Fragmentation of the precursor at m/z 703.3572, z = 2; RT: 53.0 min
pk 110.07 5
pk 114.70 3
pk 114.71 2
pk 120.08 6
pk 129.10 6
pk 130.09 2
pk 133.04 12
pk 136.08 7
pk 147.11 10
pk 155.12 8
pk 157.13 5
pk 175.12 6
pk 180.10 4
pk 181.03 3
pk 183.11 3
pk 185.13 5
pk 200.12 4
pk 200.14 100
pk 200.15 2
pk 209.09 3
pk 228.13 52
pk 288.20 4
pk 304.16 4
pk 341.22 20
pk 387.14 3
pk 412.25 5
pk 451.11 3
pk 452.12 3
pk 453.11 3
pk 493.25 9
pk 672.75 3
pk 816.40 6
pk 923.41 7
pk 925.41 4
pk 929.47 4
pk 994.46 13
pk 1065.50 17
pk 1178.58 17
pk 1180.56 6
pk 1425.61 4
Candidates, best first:
- NLIAIGFNWDDK (prob. 90%)
Mods: none; Formula: C65H96N16O19; Calculated monoisotopic mass: 1404.7038 Da; Error: -2.8 ppm; Matched intensity: 68%; Backbone bonds with an ion: 4 of 11; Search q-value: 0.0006; Protein match: Pluripotency associated transcript 25 (Platr25, A0A1Y7VIZ1); Protein's organism: Mus musculus; Order not shown by the fragments: N1-L2, I5-D11
Fragment assignments: 147.11 = y1; 994.46 = y8; 1065.50 = y9; 1178.58 = y10; 228.13 = b2; 341.22 = b3; 412.25 = b4; 129.10 = y1-H2O; 130.09 = y1-NH3; 200.14 = a2; 157.13 = int(IA-CO); 185.13 = int(IA); 120.08 = Imm-F

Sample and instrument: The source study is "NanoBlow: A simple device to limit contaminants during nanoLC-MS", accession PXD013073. Species: Mus musculus. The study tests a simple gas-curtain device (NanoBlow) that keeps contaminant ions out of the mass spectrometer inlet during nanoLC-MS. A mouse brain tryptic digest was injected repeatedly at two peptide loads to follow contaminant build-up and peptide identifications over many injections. Recorded for this sample: material: brain tryptic digest; dose: 100 ng peptide injected. The peptides come from proteins digested with trypsin. The instrument was Q Exactive, and the fragmentation method was HCD.